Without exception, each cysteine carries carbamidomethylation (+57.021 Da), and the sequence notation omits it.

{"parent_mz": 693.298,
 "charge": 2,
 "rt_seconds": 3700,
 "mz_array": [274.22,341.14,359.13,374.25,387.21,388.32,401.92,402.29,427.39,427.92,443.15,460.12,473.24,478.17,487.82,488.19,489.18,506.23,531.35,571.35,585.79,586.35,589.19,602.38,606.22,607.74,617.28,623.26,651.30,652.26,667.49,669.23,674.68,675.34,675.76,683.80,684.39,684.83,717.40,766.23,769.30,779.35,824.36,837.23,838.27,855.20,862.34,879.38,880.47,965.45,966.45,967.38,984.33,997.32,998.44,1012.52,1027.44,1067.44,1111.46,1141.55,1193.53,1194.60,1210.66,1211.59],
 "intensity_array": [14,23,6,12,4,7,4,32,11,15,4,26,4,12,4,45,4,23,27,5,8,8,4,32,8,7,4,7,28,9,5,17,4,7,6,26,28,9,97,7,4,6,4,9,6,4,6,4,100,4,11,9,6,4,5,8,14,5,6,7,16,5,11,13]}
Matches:
  EDNFYDAEQVR - 99%
Theoretical neutral mass: 1384.5895 Da | Explained intensity: 65% | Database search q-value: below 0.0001 | From protein: Clathrin heavy chain (AB1Y20_005212, A0AB34J4Q6) | Protein positions: 151-161 | Species: Prymnesium parvum | Measured neutral mass: 1384.581 Da | Residues whose order the peaks leave open: E1-D2
Peak labels: 274.22 -> y2; 402.29 -> y3; 531.35 -> y4; 602.38 -> y5; 717.40 -> y6; 880.47 -> y7; 1027.44 -> y8; 1141.55 -> y9; 571.35 -> y9²⁺; 359.13 -> b3; 506.23 -> b4; 669.23 -> b5; 984.33 -> b8; 1211.59 -> b10; 341.14 -> b3-H2O; 488.19 -> b4-H2O; 651.30 -> b5-H2O; 766.23 -> b6-H2O; 966.45 -> b8-H2O; 1193.53 -> b10-H2O; 478.17 -> a4; 684.39 -> prec-H2O²⁺

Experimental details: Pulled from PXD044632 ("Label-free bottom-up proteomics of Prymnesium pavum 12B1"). Sample: Prymnesium parvum. Conditions of this sample: strain: 12B1; material: lyophilized cell pellet; extract: tryptic peptides (urea/SDS lysate). Protease used: trypsin. The instrument was Orbitrap Fusion, and the fragmentation method was CID. Expect fragment mass errors of up to 0.5 m/z.